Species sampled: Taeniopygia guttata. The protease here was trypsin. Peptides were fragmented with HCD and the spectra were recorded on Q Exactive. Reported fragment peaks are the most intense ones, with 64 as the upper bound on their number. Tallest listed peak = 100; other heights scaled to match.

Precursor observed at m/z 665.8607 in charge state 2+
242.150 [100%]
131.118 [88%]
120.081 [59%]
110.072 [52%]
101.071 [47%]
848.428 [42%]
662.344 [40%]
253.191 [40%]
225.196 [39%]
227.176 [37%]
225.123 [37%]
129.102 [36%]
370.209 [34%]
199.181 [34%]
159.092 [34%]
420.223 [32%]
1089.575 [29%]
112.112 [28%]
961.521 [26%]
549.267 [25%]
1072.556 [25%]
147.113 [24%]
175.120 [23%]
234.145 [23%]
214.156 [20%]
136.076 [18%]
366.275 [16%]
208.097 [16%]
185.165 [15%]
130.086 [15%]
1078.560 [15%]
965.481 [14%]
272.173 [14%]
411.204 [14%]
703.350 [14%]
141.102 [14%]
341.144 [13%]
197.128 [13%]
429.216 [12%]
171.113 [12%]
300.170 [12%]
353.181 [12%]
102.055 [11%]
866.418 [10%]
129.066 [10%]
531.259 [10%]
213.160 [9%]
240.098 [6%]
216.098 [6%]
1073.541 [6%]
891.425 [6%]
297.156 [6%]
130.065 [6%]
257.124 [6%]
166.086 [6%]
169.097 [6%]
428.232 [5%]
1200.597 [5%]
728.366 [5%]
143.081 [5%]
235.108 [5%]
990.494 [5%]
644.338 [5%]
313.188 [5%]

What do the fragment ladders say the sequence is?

With m/z 665.8607 and charge 2+, the precursor has a neutral mass of 1329.707 Da.

y series | from C-terminus | start H2O + H+ (19.018):
y1 147.113: +128.095 = K
y2 234.145: +87.032 = S
y3 420.223: +186.078 = W
y4 549.267: +129.044 = E
y5 662.344: +113.077 = L/I
y6 848.428: +186.084 = W
y7 961.521: +113.093 = L/I
y8 1089.575: +128.054 = Q
From the final y ion to the whole peptide (MH+): 241.14 = a gap that fits L/I + Q (order open)

From the N-terminus, the b series, with one proton (1.007) as its origin:
b2 242.150: +241.143 = a gap that fits L/I + Q (order open)
b3 370.209: +128.059 = Q

Result: {241.143}QLWLEWSK, incomplete where a mass is shown. Mass does not tell L from I, so L stands for either.

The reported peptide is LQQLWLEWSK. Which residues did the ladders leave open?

The gap of 241.143 is LQ, calculated 241.143.
The whole peptide comes to 1329.708 Da, against 1329.707 measured.

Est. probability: 0.99
Fragment ions: 147.113 [y1], 234.145 [y2], 420.223 [y3], 549.267 [y4], 662.344 [y5], 848.428 [y6], 961.521 [y7], 1089.575 [y8], 242.150 [b2], 370.209 [b3], 129.102 [y1-H2O], 130.086 [y1-NH3], 531.259 [y4-H2O], 644.338 [y5-H2O], 1072.556 [y8-NH3], 1200.597 [y9-NH3], 225.123 [b2-NH3], 353.181 [b3-NH3], 214.156 [a2], 411.204 [int. WLE-H2O], 428.232 [int. QLW], 429.216 [int. WLE], 101.071 [imm(Q)], 102.055 [imm(E)], 159.092 [imm(W)]